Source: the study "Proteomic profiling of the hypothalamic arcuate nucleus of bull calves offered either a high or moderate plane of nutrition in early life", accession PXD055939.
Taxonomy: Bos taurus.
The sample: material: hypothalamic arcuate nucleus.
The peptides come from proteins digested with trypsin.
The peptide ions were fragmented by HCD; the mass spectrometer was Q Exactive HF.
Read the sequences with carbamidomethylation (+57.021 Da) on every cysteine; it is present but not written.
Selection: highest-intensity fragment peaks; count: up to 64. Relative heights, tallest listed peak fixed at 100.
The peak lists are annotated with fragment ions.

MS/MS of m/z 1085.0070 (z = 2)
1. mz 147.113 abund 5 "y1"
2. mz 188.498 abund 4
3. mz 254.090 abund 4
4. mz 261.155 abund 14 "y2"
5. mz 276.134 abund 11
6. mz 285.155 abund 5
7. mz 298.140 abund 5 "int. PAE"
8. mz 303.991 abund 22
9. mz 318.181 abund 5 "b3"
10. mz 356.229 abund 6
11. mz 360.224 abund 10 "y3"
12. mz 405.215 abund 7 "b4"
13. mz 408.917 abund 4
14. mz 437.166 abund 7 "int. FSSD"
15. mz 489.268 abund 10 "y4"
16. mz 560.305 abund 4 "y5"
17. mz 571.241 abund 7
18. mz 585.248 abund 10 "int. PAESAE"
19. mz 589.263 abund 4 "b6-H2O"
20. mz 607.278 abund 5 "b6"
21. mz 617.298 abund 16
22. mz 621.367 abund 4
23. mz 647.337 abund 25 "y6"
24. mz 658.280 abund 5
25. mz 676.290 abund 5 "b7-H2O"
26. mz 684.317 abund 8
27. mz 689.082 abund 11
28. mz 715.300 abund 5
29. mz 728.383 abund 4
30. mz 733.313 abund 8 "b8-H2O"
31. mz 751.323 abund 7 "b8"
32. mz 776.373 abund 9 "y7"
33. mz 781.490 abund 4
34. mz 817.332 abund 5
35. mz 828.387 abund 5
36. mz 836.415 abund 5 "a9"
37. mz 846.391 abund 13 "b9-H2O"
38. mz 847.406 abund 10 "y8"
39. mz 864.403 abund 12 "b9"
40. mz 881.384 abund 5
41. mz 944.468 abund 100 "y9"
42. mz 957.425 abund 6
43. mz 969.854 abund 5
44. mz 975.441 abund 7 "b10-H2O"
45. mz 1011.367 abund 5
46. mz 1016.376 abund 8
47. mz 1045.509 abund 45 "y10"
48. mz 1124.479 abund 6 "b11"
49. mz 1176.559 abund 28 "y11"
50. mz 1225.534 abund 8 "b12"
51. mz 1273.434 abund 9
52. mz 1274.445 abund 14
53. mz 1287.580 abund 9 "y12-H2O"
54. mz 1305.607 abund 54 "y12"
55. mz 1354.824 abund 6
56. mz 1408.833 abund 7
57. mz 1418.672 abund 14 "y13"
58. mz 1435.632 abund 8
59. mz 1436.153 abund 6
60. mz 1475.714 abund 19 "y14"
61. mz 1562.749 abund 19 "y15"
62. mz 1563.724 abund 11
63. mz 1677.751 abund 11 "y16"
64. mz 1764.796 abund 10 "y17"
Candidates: {"GLFSSDSGIEMTPAESAEVNK": "near certain, 99%"}
Formula: C91H145N23O36S; Mass error: +2.4 ppm; Share of listed intensity explained: 70%; Backbone bonds with an ion: 18 of 20; Neutral mass: 2167.999 Da; Residues the ladder does not order: G1-F3